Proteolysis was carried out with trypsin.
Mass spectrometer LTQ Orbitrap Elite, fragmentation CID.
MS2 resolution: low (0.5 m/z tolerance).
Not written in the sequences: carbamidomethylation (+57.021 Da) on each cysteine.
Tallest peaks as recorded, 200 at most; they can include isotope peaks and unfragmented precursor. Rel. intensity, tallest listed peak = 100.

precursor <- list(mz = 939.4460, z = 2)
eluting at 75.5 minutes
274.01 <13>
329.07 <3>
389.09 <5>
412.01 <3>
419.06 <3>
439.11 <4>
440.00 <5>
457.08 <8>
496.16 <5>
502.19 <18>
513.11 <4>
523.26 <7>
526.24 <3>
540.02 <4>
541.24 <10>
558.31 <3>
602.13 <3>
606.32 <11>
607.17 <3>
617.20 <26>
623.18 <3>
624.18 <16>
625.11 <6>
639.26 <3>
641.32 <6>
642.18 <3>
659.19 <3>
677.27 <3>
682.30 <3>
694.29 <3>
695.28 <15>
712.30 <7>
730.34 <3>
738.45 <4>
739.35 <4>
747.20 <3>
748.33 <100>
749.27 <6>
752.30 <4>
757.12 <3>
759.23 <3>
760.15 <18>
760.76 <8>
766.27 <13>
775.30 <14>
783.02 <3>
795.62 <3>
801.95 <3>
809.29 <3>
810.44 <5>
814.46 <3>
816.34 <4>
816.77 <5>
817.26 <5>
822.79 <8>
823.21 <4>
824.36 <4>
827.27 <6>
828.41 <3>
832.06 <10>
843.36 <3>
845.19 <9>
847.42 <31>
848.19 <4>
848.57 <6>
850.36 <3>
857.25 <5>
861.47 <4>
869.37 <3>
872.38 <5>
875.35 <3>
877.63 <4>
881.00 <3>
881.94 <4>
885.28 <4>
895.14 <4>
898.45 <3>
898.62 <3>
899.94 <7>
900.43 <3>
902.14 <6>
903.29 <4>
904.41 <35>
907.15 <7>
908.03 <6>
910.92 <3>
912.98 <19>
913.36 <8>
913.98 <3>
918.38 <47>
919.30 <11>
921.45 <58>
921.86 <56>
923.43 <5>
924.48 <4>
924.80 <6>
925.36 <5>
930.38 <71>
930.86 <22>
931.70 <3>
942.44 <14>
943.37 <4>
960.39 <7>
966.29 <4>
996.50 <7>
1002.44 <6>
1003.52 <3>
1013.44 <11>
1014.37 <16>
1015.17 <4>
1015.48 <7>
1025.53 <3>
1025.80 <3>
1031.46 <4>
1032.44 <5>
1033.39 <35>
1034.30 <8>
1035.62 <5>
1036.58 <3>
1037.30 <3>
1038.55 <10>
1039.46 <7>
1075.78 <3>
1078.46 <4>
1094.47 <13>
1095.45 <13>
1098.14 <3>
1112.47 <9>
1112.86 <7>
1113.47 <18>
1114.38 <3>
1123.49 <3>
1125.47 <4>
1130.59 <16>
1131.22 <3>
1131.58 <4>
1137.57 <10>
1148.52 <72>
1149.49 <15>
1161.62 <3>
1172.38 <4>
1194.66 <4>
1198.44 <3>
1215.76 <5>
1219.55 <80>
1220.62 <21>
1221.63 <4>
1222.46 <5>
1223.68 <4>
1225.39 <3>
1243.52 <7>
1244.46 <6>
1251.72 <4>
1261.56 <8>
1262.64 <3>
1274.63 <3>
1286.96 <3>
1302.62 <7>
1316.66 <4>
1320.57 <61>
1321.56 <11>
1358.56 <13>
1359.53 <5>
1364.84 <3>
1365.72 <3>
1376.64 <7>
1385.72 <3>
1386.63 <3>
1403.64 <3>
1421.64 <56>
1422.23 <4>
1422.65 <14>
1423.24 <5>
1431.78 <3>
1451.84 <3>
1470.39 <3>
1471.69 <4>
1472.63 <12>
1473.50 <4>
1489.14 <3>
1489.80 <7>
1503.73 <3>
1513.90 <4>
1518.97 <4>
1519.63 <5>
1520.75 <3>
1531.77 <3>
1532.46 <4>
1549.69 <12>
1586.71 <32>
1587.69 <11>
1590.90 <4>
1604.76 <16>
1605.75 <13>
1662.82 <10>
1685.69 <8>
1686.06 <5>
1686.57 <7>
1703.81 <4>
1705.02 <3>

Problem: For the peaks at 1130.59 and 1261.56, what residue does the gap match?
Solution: The residue matching the gap of 130.97 is methionine (M), residue mass 131.04.

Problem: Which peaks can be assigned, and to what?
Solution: y3 = 389.09 | y4 = 502.19 | y5 = 617.20 | y6 = 748.33 | y7 = 847.42 | y8 = 918.38 | y9 = 1033.39 | y10 = 1148.52 | y11 = 1219.55 | y12 = 1320.57 | y13 = 1421.64 | y14 = 1549.69 | y14(2+) = 775.30 | y15 = 1662.82 | y15(2+) = 832.06 | b3 = 329.07 | b5 = 558.31 | b9 = 960.39 | b10 = 1031.46 | b11 = 1130.59 | b12 = 1261.56 | b13 = 1376.64 | b15 = 1604.76 | b16 = 1703.81 | y8-H2O = 900.43 | y12-H2O = 1302.62 | y13-H2O = 1403.64 | b5-NH3 = 541.24 | b6-H2O = 641.32 | b7-H2O = 712.30 | b9-H2O = 942.44 | b10-H2O = 1013.44 | b10-NH3 = 1014.37 | b11-H2O = 1112.47 | b11-NH3 = 1113.47 | b12-H2O = 1243.52 | b13-H2O = 1358.56 | b14-H2O = 1471.69 | b14-NH3 = 1472.63 | b15-H2O = 1586.71 | b16-H2O = 1685.69 | precursor-H2O(2+) = 930.38 | b6-H2O isotope = 642.18 | y6 isotope = 749.27 | y8 isotope = 919.30 | y9 isotope = 1034.30 | b11-NH3 isotope = 1114.38 | y10 isotope = 1149.49 | y11 isotope = 1220.62 | b12 isotope = 1262.64 | y12 isotope = 1321.56 | b14-NH3 isotope = 1473.50 | b15 isotope = 1605.75

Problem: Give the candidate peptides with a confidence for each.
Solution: QSLQTTADDAVMDLDVR (prob. 99%)

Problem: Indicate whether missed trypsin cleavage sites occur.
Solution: Zero.

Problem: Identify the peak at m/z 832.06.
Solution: The signal at m/z 832.06 corresponds to y15(2+), namely the last 15 residues (LQTTADDAVMDLDVR), charge 2+.

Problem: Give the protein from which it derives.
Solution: Apolipoprotein A1/A4/E domain-containing protein (A4A59_27465, A0A154IEI9, Rhizobium leguminosarum), residues 445 to 461; it is shared, with other genes numbering 17.

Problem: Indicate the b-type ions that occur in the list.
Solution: b3, b5, b9, b10, b11, b12, b13, b15 and b16.